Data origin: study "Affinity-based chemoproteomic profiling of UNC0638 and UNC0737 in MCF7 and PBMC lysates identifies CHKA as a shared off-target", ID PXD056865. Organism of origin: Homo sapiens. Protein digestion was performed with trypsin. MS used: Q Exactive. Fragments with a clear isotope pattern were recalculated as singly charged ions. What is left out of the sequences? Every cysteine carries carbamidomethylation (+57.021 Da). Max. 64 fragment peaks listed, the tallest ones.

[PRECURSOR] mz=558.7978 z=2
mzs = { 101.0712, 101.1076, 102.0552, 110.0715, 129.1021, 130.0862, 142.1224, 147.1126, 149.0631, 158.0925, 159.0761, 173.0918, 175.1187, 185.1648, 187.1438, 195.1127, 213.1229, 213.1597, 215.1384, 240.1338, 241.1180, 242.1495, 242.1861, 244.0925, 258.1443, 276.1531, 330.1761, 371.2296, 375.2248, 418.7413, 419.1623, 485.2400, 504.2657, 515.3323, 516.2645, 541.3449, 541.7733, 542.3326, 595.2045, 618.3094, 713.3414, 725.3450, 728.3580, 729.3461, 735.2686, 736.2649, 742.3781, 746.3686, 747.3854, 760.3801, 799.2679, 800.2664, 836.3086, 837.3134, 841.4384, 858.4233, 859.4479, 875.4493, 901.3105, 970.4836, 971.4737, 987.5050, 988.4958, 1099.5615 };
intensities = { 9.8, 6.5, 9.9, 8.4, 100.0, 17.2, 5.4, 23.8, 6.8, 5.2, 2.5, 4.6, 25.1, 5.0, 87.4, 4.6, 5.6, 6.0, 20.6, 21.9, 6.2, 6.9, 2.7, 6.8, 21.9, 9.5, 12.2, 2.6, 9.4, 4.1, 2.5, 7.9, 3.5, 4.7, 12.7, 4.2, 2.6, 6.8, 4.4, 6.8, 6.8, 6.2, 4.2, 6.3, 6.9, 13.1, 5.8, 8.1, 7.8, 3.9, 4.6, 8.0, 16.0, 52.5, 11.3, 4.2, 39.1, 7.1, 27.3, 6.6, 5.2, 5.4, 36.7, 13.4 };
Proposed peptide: KELNQLEDK
Estimated probability: 50%
Also possible: KELNQELDK (confidence 30%); KELGDSPKDK (confidence 15%)
Observed mass: 1115.581 Da
Annotation (first sequence):
mz,ion
101.0712,Imm-Q
101.1076,a1
102.0552,Imm-E
129.1021,y1-H2O
130.0862,y1-NH3
147.1126,y1
240.1338,b2-H2O
241.1180,b2-NH3
258.1443,b2
371.2296,b3
504.2657,y4
728.3580,y6-H2O
729.3461,y6-NH3
746.3686,y6
841.4384,y7-H2O
859.4479,y7
970.4836,b8
971.4737,y8-NH3
988.4958,y8